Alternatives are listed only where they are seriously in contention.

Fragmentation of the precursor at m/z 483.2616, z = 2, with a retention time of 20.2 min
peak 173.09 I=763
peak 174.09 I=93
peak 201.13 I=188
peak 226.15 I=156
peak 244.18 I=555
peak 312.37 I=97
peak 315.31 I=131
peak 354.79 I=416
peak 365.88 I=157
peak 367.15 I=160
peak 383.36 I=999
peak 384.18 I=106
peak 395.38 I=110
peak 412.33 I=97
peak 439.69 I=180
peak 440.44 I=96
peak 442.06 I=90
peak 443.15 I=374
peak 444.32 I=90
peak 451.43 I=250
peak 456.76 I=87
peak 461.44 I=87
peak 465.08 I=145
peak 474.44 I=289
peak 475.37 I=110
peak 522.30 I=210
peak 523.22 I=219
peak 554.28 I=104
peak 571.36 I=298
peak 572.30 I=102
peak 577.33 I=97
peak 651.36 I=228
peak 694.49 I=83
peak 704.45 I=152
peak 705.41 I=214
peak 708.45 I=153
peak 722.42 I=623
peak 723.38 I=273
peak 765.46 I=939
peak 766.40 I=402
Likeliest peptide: SLGHQGAAPK
Probability: 0.99
Modified residues: none | Monoisotopic mass: 964.5090 Da | Precursor error: -0.4 ppm | Explained intensity: 80% | Cleavages seen: 6 of 9 | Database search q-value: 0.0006 | Observed mass: 964.509 Da
Fragment ions:
peak 173.09 I=763 = a2
peak 174.09 I=93 = ?
peak 201.13 I=188 = b2
peak 226.15 I=156 = y2-H2O
peak 244.18 I=555 = y2
peak 312.37 I=97 = ?
peak 315.31 I=131 = y3
peak 354.79 I=416 = y7^2
peak 365.88 I=157 = ?
peak 367.15 I=160 = a4
peak 383.36 I=999 = y8^2
peak 384.18 I=106 = ?
peak 395.38 I=110 = b4
peak 412.33 I=97 = ?
peak 439.69 I=180 = ?
peak 440.44 I=96 = ?
peak 442.06 I=90 = ?
peak 443.15 I=374 = y5
peak 444.32 I=90 = y5 M+1
peak 451.43 I=250 = ?
peak 456.76 I=87 = ?
peak 461.44 I=87 = ?
peak 465.08 I=145 = ?
peak 474.44 I=289 = precursor-H2O^2
peak 475.37 I=110 = ?
peak 522.30 I=210 = ?
peak 523.22 I=219 = b5
peak 554.28 I=104 = y6-NH3
peak 571.36 I=298 = y6
peak 572.30 I=102 = y6 M+1
peak 577.33 I=97 = ?
peak 651.36 I=228 = b7
peak 694.49 I=83 = ?
peak 704.45 I=152 = b8-H2O
peak 705.41 I=214 = b8-NH3
peak 708.45 I=153 = y7
peak 722.42 I=623 = b8
peak 723.38 I=273 = b8 M+1
peak 765.46 I=939 = y8
peak 766.40 I=402 = y8 M+1

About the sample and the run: Sample details: organism: enrichment culture (Acetobacterium wieringae and Comamonas sp.); material: cells; medium: H2/bicarbonate minimal medium; treatment: isoprene; time: 10 days. Proteolytic enzyme: trypsin. Which instrument and fragmentation? Orbitrap Fusion Lumos and HCD. Fragment m/z values are accurate only to about 0.5.